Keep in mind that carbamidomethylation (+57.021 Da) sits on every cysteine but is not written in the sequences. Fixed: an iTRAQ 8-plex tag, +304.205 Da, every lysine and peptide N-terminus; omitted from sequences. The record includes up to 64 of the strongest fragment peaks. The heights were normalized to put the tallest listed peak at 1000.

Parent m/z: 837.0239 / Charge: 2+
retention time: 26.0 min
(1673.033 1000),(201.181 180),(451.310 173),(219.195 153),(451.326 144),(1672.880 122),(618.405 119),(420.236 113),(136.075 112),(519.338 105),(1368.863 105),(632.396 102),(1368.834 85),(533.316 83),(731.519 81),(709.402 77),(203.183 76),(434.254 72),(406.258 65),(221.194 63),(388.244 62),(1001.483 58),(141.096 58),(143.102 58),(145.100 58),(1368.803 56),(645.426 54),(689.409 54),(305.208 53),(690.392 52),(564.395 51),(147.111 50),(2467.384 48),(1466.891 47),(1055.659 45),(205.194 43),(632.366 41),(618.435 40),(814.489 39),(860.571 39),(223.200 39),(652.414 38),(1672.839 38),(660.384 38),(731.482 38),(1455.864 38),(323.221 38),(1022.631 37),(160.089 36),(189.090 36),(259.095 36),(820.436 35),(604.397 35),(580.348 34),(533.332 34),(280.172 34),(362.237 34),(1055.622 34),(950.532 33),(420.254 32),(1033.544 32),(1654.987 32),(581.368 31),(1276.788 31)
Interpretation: TLVLQYSIK
Reliability: fairly high
Other possibilities: none close
Modifications: only the fixed ones | Elemental formula: C64[13C]14H133N17[15N]2O20 | Monoisotopic mass: 1672.0385 Da | Cleavages seen: 7 of 8 | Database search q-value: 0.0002 | Residues whose order the peaks leave open: Y6-S7
Peaks accounted for: {"1673.033": "precursor", "451.310": "y1", "618.405": "b3", "136.075": "imm Y", "519.338": "b2", "406.258": "b1", "305.208": "tag ion", "564.395": "y2", "814.489": "y4", "731.482": "b4", "1055.622": "y6"}

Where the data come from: Species of origin: Arachis hypogaea. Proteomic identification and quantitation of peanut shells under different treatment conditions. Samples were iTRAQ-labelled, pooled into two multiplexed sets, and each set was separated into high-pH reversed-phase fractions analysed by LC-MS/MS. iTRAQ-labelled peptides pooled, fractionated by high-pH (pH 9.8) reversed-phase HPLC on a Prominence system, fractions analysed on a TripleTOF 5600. Recorded for this sample: run type: fraction series; material: shell; extract: high-pH reversed-phase peptide fraction; itraq channels: mixed treatment conditions. Digest: trypsin. Source instrument: TripleTOF 5600.